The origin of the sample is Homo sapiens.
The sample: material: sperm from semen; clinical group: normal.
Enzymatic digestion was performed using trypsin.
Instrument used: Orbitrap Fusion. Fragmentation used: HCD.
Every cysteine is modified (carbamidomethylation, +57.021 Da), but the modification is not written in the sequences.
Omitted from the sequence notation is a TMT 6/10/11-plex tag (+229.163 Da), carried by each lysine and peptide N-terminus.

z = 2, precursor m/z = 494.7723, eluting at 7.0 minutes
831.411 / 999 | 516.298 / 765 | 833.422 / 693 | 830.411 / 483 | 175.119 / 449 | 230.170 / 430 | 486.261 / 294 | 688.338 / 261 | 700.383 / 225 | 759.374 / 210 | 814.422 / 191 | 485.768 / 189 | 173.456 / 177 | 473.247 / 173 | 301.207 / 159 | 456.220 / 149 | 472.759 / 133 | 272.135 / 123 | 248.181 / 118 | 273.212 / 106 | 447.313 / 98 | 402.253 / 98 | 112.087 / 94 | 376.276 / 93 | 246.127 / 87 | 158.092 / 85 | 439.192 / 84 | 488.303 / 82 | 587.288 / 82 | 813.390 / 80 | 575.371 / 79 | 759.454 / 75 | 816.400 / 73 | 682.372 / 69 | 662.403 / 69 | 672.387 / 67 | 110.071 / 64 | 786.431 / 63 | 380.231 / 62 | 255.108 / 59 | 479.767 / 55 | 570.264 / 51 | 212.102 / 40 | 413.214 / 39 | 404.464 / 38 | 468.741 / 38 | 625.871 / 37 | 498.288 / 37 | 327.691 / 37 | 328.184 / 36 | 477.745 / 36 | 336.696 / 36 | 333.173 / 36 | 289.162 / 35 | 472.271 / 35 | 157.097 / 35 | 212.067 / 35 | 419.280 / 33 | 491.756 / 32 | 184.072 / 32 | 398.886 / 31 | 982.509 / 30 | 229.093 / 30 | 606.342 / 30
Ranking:
1. ATNPSNR: very high
Modifications: only the fixed ones
Theoretical neutral mass: 987.5300 Da
Error: -0.0 ppm
Explained intensity: 49%
Bond coverage: 5 of 6
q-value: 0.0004
Organism: Homo sapiens
Neutral mass: 987.530 Da
Order not fixed by the main ion series: P4-S5
Ions assigned:
m/z 175.119: y1
m/z 289.162: y2
m/z 473.247: y4
m/z 587.288: y5
m/z 688.338: y6
m/z 301.207: b1
m/z 402.253: b2
m/z 516.298: b3
m/z 700.383: b5
m/z 814.422: b6
m/z 158.092: y1-NH3
m/z 272.135: y2-NH3
m/z 456.220: y4-NH3
m/z 570.264: y5-NH3
m/z 498.288: b3-H2O
m/z 682.372: b5-H2O
m/z 273.212: a1
m/z 488.303: a3
m/z 672.387: a5
m/z 786.431: a6
m/z 485.768: parent-H2O^2
m/z 486.261: parent-NH3^2
m/z 212.102: NP internal
m/z 112.087: Imm-R-NH3
m/z 230.170: tag ion